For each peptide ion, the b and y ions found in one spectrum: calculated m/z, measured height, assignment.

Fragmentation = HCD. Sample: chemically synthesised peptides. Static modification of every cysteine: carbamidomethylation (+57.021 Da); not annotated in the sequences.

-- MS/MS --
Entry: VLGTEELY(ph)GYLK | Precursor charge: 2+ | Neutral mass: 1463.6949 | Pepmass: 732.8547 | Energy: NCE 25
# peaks
147.113 | 0.08 "y1+"
213.160 | 0.38 "b2+"
260.197 | 0.04 "y2+"
270.181 | 0.09 "b3+"
371.229 | 0.06 "b4+"
480.282 | 0.09 "y4+"
500.271 | 0.05 "b5+"
547.744 | 0.03 "y8++"
598.268 | 0.04 "y9++"
626.779 | 0.18 "y10++"
629.314 | 0.01 "b6+"
683.321 | 0.34 "y11++"
723.311 | 0.25 "y5+"
742.398 | 0.01 "b7+"
836.395 | 0.22 "y6+"
965.438 | 0.17 "y7+"
985.428 | 0.01 "b8+"
1094.481 | 0.22 "y8+"
1195.528 | 0.11 "y9+"
1205.513 | 0.01 "b10+"
1252.550 | 1.00 "y10+"
1318.597 | 0.01 "b11+"
1365.634 | 0.03 "y11+"

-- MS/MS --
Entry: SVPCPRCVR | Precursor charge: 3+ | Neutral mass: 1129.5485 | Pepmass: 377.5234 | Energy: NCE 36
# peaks
175.119 | 0.53 "y1+"
187.108 | 0.18 "b2+"
274.187 | 0.05 "y2+"
344.190 | 0.57 "y5++"
424.205 | 0.43 "y6++"
434.218 | 0.18 "y3+"
472.731 | 1.00 "y7++"
687.372 | 0.06 "y5+"

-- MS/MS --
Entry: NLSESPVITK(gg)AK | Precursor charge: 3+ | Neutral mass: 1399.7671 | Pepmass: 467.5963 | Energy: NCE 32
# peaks
147.113 | 0.16 "y1+"
218.150 | 0.15 "y2+"
228.134 | 0.22 "b2+"
281.171 | 0.01 "y4++"
315.166 | 0.05 "b3+"
337.713 | 0.04 "y5++"
435.774 | 0.17 "y7++"
444.209 | 0.04 "b4+"
460.288 | 0.32 "y3+"
479.290 | 0.04 "y8++"
531.241 | 0.24 "b5+"
561.336 | 1.00 "y4+"
628.294 | 0.08 "b6+"
674.420 | 0.84 "y5+"
727.362 | 0.08 "b7+"
773.488 | 0.15 "y6+"
870.541 | 0.17 "y7+"
957.573 | 0.07 "y8+"

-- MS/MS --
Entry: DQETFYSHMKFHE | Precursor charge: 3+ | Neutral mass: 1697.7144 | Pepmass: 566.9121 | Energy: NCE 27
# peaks
148.060 | 0.17 "y1+"
244.093 | 0.46 "b2+"
285.119 | 0.15 "y2+"
373.135 | 0.09 "b3+"
414.695 | 0.03 "y6++"
432.188 | 0.04 "y3+"
458.211 | 0.09 "y7++"
474.183 | 0.02 "b4+"
539.742 | 0.26 "y8++"
560.283 | 0.09 "y4+"
613.277 | 0.32 "y9++"
663.800 | 0.66 "y10++"
691.323 | 0.10 "y5+"
728.322 | 1.00 "y11++"
828.382 | 0.04 "y6+"
915.414 | 0.06 "y7+"
1078.477 | 0.02 "y8+"

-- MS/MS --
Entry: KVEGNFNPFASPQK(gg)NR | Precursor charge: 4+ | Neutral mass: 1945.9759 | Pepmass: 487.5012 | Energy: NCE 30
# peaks
175.119 | 0.08 "y1+"
228.171 | 0.05 "b2+"
266.154 | 0.02 "y3++"
289.162 | 0.20 "y2+"
357.213 | 0.10 "b3+"
378.709 | 0.38 "y5++"
386.872 | 0.15 "y9+++"
395.198 | 0.03 "b7++"
414.235 | 0.05 "b4+"
422.225 | 0.14 "y6++"
457.744 | 0.05 "y7++"
528.278 | 0.28 "b5+"
531.300 | 0.43 "y3+"
579.804 | 1.00 "y9++"
659.358 | 0.11 "y4+"
675.346 | 0.42 "b6+"
756.411 | 0.58 "y5+"
789.389 | 0.19 "b7+"
843.443 | 0.32 "y6+"
914.480 | 0.45 "y7+"
1061.549 | 0.15 "y8+"

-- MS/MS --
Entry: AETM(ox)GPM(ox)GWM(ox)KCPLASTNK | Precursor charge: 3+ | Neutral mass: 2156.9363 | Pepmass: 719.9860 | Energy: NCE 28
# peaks
147.113 | 0.04 "y1+"
201.087 | 0.47 "b2+"
261.156 | 0.05 "y2+"
302.135 | 0.20 "b3+"
362.203 | 0.03 "y3+"
365.708 | 0.10 "y7++"
445.724 | 0.08 "y8++"
449.170 | 0.04 "b4+"
449.235 | 0.17 "y4+"
509.771 | 0.12 "y9++"
520.273 | 0.18 "y5+"
583.289 | 0.11 "y10++"
633.357 | 0.08 "y6+"
704.839 | 0.19 "y12++"
730.409 | 0.68 "y7+"
826.883 | 0.33 "y14++"
855.394 | 1.00 "y15++"
890.440 | 0.22 "y8+"
928.912 | 0.26 "y16++"
1018.535 | 0.04 "y9+"

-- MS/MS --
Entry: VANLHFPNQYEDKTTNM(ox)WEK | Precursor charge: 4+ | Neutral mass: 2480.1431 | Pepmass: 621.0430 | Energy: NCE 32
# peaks
147.113 | 0.42 "y1+"
171.113 | 0.92 "b2+"
268.153 | 0.05 "b5++"
276.155 | 0.25 "y2+"
341.687 | 0.04 "b6++"
447.235 | 0.14 "b8++"
462.235 | 0.37 "y3+"
511.264 | 0.04 "b9++"
527.255 | 0.27 "y8++"
535.299 | 0.33 "b5+"
553.271 | 0.04 "b14+++"
584.769 | 0.41 "y9++"
600.602 | 0.11 "y14+++"
609.270 | 0.15 "y4+"
649.290 | 0.42 "y10++"
673.979 | 0.20 "b17+++"
682.367 | 0.53 "b6+"
695.311 | 0.52 "y16+++"
723.313 | 0.29 "y5+"
730.822 | 0.66 "y11++"
733.005 | 0.16 "y17+++"
771.020 | 0.51 "y18+++"
794.699 | 1.00 "y19+++"
794.851 | 0.14 "y12++"
824.361 | 0.42 "y6+"
851.872 | 0.20 "y13++"
893.463 | 0.22 "b8+"
900.399 | 0.96 "y14++"
925.408 | 0.75 "y7+"
973.933 | 0.68 "y15++"
1010.465 | 0.06 "b17++"
1021.521 | 0.10 "b9+"
1042.463 | 0.28 "y16++"
1053.503 | 0.14 "y8+"
1168.530 | 0.18 "y9+"
1297.573 | 0.09 "y10+"

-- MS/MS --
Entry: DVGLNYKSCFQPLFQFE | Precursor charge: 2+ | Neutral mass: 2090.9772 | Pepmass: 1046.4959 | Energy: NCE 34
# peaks
148.060 | 0.74 "y1+"
215.103 | 0.39 "b2+"
272.124 | 1.00 "b3+"
295.129 | 0.86 "y2+"
385.208 | 0.28 "b4+"
423.187 | 0.51 "y3+"
499.251 | 0.20 "b5+"
570.256 | 0.23 "y4+"
592.774 | 0.03 "b10++"
656.803 | 0.26 "b11++"
662.314 | 0.34 "b6+"
683.340 | 0.04 "y5+"
705.330 | 0.21 "b12++"
761.872 | 0.06 "b13++"
780.393 | 0.93 "y6+"
790.409 | 0.12 "b7+"
835.406 | 0.03 "b14++"
877.441 | 0.15 "b8+"
908.451 | 0.04 "y7+"
1037.472 | 0.11 "b9+"
1184.541 | 0.11 "b10+"
1312.599 | 0.35 "b11+"
1522.736 | 0.05 "b13+"

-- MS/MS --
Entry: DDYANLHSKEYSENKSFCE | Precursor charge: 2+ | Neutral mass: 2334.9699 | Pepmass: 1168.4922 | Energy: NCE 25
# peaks
308.091 | 0.17 "y2+"
394.124 | 0.08 "b3+"
455.159 | 0.06 "y3+"
465.162 | 0.04 "b4+"
542.192 | 0.08 "y4+"
579.205 | 0.07 "b5+"
670.286 | 0.14 "y5+"
692.289 | 0.18 "b6+"
784.329 | 0.26 "y6+"
822.852 | 0.08 "y13++"
829.348 | 0.30 "b7+"
833.853 | 0.03 "b14++"
879.394 | 0.12 "y14++"
897.900 | 0.61 "b15++"
913.372 | 0.08 "y7+"
916.380 | 0.15 "b8+"
936.415 | 0.17 "y15++"
941.416 | 0.51 "b16++"
971.934 | 0.12 "y16++"
1000.404 | 0.17 "y8+"
1014.950 | 0.62 "b17++"
1044.474 | 0.18 "b9+"
1053.465 | 1.00 "y17++"
1094.966 | 0.68 "b18++"
1110.979 | 0.42 "y18++"
1173.517 | 0.11 "b10+"
1292.510 | 0.06 "y10+"
1336.580 | 0.07 "b11+"
1420.605 | 0.04 "y11+"

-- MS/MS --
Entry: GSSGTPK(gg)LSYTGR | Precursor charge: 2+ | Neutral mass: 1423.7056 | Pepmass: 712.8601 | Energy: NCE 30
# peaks
145.061 | 0.02 "b2+"
175.119 | 0.01 "y1+"
232.140 | 0.04 "y2+"
289.114 | 0.02 "b4+"
333.188 | 0.05 "y3+"
390.162 | 0.06 "b5+"
469.756 | 0.01 "y7++"
496.251 | 0.06 "y4+"
518.283 | 1.00 "y8++"
568.807 | 0.08 "y9++"
583.283 | 0.19 "y5+"
597.317 | 0.01 "y10++"
640.833 | 0.03 "y11++"
684.349 | 0.02 "y12++"
696.367 | 0.16 "y6+"
729.353 | 0.02 "b7+"
842.437 | 0.02 "b8+"
938.505 | 0.07 "y7+"
1035.558 | 0.76 "y8+"
1136.606 | 0.04 "y9+"
1193.627 | 0.04 "y10+"